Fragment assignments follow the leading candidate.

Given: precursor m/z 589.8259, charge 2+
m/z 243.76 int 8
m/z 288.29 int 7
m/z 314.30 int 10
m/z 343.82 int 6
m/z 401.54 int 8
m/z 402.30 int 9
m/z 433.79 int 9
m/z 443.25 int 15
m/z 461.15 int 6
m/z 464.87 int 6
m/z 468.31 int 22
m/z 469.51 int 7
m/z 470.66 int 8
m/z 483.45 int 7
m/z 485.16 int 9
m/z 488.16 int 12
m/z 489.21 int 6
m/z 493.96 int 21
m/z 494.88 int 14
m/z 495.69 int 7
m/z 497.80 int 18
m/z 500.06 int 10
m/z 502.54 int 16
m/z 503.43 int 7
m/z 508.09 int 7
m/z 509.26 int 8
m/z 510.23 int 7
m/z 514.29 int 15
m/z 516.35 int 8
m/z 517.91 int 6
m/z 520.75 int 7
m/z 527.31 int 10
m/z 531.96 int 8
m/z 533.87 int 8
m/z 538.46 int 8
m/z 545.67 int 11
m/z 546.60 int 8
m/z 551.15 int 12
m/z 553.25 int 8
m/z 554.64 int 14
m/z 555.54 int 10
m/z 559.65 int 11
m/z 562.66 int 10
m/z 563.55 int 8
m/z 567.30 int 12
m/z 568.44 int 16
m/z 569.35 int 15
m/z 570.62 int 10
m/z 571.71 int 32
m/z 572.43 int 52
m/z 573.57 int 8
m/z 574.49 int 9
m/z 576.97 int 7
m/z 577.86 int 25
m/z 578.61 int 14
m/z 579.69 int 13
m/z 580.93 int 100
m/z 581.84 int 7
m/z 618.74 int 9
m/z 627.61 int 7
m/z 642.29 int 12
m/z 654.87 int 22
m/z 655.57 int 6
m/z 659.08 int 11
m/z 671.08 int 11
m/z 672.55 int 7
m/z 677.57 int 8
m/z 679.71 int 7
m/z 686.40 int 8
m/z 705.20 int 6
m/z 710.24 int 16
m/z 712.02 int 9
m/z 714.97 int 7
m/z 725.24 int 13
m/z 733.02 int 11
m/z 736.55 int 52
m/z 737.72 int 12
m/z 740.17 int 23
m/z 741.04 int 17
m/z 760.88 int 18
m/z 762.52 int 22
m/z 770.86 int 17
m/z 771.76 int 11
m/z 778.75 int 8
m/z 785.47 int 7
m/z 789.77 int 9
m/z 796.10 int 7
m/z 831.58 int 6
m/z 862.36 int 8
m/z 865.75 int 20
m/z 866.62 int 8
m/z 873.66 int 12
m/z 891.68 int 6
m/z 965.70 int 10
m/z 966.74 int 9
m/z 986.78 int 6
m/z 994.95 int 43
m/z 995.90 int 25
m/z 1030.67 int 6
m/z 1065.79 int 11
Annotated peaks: 288.29 (y2 +LR), 401.54 (y3 +L), 502.54 (y4 +T), 736.55 (y6 +FS), 865.75 (y7 +E), 994.95 (y8 +E), 1065.79 (y9 +A), 314.30 (b3 +LAE), 443.25 (b4 +E), 677.57 (b6 +FS), 891.68 (b8 +TL), 873.66 (b8-H2O), 986.78 (b9-H2O), 572.43 (b5-H2O or y5-NH3), 580.93 (precursor-H2O 2+), 737.72 (y6 iso1), 866.62 (y7 iso1), 995.90 (y8 iso1)
Best hit: LAEEFSTLLR, probability 99%
Elemental formula: C53H87N13O17
Theoretical neutral mass: 1177.6343 Da
Explained intensity: 32%
Cleavages seen: 7 of 9
Observed mass: 1177.637 Da

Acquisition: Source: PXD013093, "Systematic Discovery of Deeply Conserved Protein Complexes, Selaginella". Species sampled: Selaginella moellendorffii. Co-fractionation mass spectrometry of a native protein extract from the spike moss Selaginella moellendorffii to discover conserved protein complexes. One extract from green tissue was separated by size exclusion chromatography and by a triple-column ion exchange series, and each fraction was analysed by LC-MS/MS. The sample: run type: fraction series; material: green tissue; extract: native protein extract, size exclusion chromatography; fraction: SEC fraction 03. Peptides were generated by digestion with trypsin. Acquisition instrument: Orbitrap Fusion Lumos. Fragment m/z values are accurate only to about 0.5.